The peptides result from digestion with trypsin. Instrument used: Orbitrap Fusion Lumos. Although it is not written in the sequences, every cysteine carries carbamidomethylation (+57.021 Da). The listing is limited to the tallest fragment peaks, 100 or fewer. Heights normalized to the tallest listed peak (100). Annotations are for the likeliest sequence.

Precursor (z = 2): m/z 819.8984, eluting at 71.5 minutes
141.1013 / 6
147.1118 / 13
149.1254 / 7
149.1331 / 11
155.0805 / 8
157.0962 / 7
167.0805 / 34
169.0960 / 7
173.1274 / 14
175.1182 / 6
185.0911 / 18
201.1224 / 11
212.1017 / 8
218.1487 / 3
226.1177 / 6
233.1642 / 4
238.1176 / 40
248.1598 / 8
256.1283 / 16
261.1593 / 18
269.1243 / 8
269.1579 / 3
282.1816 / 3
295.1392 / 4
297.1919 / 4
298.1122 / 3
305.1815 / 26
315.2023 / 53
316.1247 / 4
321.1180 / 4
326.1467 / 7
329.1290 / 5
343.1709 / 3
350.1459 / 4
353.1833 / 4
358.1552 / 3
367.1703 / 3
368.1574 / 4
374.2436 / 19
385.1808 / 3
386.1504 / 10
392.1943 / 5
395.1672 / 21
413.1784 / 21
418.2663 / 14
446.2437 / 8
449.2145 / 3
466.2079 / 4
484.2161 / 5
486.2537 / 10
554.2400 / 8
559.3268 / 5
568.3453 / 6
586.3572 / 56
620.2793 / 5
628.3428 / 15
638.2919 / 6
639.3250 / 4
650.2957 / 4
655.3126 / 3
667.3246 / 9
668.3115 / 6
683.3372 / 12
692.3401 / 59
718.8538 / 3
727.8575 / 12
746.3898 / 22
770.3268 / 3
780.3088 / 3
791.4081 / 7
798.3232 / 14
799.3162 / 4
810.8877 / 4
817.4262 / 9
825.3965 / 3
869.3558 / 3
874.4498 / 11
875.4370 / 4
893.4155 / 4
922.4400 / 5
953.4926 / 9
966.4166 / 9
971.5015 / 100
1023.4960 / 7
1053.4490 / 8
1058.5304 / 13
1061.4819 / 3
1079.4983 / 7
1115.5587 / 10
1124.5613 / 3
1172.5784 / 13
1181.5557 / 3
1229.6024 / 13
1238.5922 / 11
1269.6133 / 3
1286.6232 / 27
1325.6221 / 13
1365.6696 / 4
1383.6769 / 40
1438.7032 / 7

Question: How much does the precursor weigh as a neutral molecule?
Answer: 1637.782 Da [(m/z − 1.00728) × 2].

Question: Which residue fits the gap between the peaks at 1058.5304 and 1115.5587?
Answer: The observed gap, 57.0283, agrees with the residue mass of glycine (G), 57.0215.

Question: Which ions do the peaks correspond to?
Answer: 147.1118 y(1) +K; 248.1598 y(2) +T; 305.1815 y(3) +G; 418.2663 y(4) +L; 586.3572 y(6) +PA; 746.3898 y(7) +C; 817.4262 y(8) +A; 874.4498 y(9) +G; 971.5015 y(10) +P; 486.2537 y(10)²⁺; 1058.5304 y(11) +S; 1115.5587 y(12) +G; 1172.5784 y(13) +G; 1229.6024 y(14) +G; 1286.6232 y(15) +G; 1383.6769 y(16) +P; 692.3401 y(16)²⁺; 727.8575 y(17)²⁺ +A; 185.0911 b(2) +PS; 256.1283 b(3) +A; 353.1833 b(4) +P; 668.3115 b(9); 893.4155 b(12) +PGA; 1053.4490 b(13) +C; 568.3453 y(6)-H2O; 953.4926 y(10)-H2O; 1269.6133 y(15)-NH3; 1365.6696 y(16)-H2O; 683.3372 y(16)-H2O²⁺; 718.8538 y(17)-H2O²⁺; 167.0805 b(2)-H2O; 238.1176 b(3)-H2O; 392.1943 b(5)-H2O; 449.2145 b(6)-H2O; 650.2957 b(9)-H2O; 157.0962 a(2); 810.8877 p-H2O²⁺; 141.1013 internal AP-CO; 155.0805 internal PG; 169.0960 internal AP; 212.1017 internal PGG; 226.1177 internal APG; 269.1243 internal PGGG; 282.1816 internal PAL; 326.1467 internal PGGGG; 329.1290 internal ACP; 386.1504 internal PGAC; 413.1784 internal PGGGGS; 554.2400 internal PGACPA

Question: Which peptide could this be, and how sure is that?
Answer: PSAPGGGGSPGACPALGTK (confident, 99%)